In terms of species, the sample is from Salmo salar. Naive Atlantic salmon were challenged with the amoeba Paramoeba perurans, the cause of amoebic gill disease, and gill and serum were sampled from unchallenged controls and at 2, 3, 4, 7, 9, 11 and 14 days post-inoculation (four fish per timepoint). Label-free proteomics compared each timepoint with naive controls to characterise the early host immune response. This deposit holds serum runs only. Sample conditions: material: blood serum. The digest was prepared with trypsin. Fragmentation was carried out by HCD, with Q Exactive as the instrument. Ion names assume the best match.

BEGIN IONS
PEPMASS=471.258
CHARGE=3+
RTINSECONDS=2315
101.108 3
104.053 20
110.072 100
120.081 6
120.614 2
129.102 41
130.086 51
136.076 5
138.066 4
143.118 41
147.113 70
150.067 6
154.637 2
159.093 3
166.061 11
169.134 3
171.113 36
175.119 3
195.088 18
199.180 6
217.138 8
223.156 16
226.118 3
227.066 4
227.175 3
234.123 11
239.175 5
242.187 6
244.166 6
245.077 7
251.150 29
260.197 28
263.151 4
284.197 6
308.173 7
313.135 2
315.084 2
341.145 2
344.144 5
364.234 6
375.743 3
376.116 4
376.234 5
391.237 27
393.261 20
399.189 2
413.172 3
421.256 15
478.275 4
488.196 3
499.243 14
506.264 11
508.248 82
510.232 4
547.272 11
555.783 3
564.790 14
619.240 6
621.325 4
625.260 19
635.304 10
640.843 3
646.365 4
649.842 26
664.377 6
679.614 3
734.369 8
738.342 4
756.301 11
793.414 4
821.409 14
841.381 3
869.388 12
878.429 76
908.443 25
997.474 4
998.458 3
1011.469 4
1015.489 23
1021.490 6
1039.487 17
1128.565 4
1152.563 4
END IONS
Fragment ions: 147.113 -> y1 +K, 260.197 -> y2 +L, 391.237 -> y3 +M, 506.264 -> y4 +D, 635.304 -> y5 +E, 734.369 -> y6 +V, 821.409 -> y7 +S, 878.429 -> y8 +G, 1015.489 -> y9 +H, 508.248 -> y9^2+, 1128.565 -> y10 +L, 564.790 -> y10^2+, 621.325 -> y11^2+ +I, 649.842 -> y12^2+ +G, 171.113 -> b2 +IG, 284.197 -> b3 +I, 1152.563 -> b11, 129.102 -> y1-H2O, 130.086 -> y1-NH3, 242.187 -> y2-H2O, 997.474 -> y9-H2O, 998.458 -> y9-NH3, 499.243 -> y9-H2O^2+, 555.783 -> y10-H2O^2+, 640.843 -> y12-H2O^2+, 143.118 -> a2, 195.088 -> HG internal, 199.180 -> IL-CO internal, 223.156 -> LH-CO internal, 227.066 -> ED-H2O internal, 227.175 -> IL internal, 245.077 -> ED internal, 251.150 -> LH internal, 308.173 -> LHG internal, 344.144 -> VED internal, 364.234 -> ILH internal, 376.116 -> EDM internal, 421.256 -> GILH internal, 101.108 -> imm(K), 104.053 -> imm(M), 110.072 -> imm(H)
Possible identities:
* IGILHGSVEDMLK (confidence 0.99)
Modified residues: none
Chemical formula: C62H106N16O19S
Explained intensity: 76%
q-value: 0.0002
Precursor neutral mass: 1410.752 Da
Residues whose order the peaks leave open: none